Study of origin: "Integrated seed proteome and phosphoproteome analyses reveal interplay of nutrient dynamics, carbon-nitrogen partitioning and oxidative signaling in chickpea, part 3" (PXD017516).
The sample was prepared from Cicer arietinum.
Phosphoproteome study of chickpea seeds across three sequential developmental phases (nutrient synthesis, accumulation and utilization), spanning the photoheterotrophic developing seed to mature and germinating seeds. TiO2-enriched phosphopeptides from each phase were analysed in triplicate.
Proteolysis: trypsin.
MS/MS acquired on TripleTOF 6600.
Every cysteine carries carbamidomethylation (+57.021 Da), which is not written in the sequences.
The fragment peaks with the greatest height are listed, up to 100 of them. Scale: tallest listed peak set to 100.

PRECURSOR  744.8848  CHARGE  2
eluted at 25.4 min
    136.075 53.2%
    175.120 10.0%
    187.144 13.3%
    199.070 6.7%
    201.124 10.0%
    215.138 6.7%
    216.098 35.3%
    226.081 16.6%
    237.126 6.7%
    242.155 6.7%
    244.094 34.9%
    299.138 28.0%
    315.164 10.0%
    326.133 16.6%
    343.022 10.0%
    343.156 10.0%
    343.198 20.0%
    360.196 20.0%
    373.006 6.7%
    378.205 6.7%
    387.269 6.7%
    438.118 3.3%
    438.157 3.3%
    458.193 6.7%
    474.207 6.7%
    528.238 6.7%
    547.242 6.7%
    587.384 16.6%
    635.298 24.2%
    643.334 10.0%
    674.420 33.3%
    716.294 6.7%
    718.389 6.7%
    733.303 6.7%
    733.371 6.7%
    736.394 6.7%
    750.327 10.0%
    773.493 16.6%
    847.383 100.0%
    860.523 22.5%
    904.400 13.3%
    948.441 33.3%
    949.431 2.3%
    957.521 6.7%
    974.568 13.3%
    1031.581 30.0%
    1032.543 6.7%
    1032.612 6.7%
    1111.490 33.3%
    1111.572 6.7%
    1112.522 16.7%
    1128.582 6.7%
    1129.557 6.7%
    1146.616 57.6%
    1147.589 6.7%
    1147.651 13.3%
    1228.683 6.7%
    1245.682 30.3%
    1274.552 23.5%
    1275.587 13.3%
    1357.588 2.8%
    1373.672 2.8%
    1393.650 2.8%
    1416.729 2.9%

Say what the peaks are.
[(175.120, "y1"), (387.269, "y3"), (587.384, "y5"), (674.420, "y6"), (773.493, "y7"), (860.523, "y8"), (974.568, "y9"), (1031.581, "y10"), (1146.616, "y11"), (1245.682, "y12"), (244.094, "b2"), (343.156, "b3"), (458.193, "b4"), (716.294, "b7"), (957.521, "y9-NH3"), (1128.582, "y11-H2O"), (226.081, "b2-H2O"), (326.133, "b3-NH3"), (216.098, "a2"), (315.164, "a3")]

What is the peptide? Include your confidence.
NEVDGNSVSTVVLR
Estimated confidence: confident, 99%

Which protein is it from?
CCT-theta (LOC101511081, A0A1S2XKN6), residues 367 to 380.